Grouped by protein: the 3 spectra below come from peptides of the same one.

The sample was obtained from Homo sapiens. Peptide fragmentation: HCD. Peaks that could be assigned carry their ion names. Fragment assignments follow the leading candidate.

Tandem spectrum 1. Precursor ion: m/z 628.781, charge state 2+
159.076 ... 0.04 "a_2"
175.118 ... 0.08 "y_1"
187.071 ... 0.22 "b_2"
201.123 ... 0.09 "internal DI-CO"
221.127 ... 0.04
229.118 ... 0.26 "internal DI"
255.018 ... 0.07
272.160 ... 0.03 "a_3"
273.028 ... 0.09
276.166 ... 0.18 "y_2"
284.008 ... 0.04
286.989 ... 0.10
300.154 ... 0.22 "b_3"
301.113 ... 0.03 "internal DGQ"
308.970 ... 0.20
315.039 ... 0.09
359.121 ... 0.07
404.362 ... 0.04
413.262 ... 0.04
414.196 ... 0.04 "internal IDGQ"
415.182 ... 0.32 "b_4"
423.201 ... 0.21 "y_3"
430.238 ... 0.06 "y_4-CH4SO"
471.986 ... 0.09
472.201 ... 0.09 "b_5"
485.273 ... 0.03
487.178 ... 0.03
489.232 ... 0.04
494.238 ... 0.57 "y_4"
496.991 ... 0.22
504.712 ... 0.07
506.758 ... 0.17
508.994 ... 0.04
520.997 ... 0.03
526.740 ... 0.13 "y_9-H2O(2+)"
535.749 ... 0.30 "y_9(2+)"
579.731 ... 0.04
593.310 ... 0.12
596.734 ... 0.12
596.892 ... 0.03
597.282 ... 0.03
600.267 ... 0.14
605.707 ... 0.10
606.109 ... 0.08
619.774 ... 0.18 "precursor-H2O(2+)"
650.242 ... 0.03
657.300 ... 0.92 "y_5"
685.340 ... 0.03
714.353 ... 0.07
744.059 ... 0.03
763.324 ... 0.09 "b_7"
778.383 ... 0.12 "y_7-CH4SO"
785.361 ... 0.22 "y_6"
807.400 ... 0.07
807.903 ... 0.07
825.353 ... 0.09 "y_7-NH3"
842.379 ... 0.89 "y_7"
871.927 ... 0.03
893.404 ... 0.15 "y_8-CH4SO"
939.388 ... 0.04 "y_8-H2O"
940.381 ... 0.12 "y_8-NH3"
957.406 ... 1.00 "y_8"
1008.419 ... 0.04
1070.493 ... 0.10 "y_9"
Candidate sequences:
- ADIDGQYAM(+15.99)TR (0.99)

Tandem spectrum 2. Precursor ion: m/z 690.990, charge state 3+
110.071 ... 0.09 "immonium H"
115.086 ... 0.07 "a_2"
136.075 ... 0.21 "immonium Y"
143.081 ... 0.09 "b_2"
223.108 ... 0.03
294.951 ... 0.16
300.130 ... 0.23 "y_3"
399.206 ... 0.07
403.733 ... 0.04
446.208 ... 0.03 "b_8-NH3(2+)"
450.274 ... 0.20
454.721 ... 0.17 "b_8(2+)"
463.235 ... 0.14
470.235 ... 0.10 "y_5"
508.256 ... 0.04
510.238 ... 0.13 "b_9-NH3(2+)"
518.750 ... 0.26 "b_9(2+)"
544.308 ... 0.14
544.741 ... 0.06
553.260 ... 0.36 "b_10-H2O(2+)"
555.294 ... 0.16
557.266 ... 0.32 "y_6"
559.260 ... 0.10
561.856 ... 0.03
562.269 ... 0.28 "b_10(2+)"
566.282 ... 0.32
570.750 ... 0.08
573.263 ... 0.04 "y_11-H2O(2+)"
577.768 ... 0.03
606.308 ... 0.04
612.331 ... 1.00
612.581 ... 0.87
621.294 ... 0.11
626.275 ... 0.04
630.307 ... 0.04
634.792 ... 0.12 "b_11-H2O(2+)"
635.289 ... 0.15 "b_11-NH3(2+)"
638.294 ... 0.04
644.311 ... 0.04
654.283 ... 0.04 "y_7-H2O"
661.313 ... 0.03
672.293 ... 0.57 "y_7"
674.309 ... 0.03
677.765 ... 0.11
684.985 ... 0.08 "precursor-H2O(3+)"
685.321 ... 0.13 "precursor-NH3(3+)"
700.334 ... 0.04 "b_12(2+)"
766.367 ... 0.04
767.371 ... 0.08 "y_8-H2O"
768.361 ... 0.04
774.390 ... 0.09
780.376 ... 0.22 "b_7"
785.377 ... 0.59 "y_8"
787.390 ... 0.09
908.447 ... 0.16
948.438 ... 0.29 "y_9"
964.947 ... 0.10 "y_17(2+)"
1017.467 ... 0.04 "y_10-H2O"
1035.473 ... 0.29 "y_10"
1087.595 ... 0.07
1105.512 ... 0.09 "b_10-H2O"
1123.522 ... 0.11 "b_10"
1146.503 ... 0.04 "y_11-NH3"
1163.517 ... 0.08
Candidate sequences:
- AAVSHWQQQSYLDSGIHSG (0.99)

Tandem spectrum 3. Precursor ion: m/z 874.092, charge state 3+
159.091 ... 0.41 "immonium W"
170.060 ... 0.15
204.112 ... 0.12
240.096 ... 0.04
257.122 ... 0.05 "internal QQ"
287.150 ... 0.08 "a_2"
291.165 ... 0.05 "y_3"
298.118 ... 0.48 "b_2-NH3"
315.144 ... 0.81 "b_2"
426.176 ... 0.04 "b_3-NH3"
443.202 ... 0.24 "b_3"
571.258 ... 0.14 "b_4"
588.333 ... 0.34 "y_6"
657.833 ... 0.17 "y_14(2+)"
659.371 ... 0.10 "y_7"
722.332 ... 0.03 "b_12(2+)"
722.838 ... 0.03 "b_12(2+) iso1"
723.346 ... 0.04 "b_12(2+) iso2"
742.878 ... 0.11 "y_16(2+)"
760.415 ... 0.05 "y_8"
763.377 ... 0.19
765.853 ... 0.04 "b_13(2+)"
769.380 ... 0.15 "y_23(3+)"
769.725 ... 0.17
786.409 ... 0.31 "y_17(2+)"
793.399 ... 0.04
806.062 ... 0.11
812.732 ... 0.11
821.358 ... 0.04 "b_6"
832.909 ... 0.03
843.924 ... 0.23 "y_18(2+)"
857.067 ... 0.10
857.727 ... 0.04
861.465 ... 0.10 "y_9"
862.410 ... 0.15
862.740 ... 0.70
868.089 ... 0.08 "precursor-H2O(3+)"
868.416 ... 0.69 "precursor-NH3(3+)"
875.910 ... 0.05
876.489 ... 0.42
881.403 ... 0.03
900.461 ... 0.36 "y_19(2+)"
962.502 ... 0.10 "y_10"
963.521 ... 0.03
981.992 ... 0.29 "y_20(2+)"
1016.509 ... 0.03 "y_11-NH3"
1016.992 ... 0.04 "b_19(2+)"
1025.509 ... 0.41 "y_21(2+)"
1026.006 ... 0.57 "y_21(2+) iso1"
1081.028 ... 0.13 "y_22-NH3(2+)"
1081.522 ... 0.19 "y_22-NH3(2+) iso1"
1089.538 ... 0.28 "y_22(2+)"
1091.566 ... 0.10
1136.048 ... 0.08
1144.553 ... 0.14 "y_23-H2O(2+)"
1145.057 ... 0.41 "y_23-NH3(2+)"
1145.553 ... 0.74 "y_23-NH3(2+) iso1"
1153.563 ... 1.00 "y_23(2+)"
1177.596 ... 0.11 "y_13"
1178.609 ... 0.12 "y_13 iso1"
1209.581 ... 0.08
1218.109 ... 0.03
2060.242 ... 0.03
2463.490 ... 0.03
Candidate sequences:
- WQQQSYLDSGIHSGATTTAPSLSGK (0.99)

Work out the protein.
Catenin beta-1 (CTNNB1, P35222).

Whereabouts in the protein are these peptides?
AAVSHWQQQSYLDSGIHSG (20-38), WQQQSYLDSGIHSGATTTAPSLSGK (25-49), ADIDGQYAMTR (80-90).

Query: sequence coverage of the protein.
5% of the protein: 41 of 781 residues.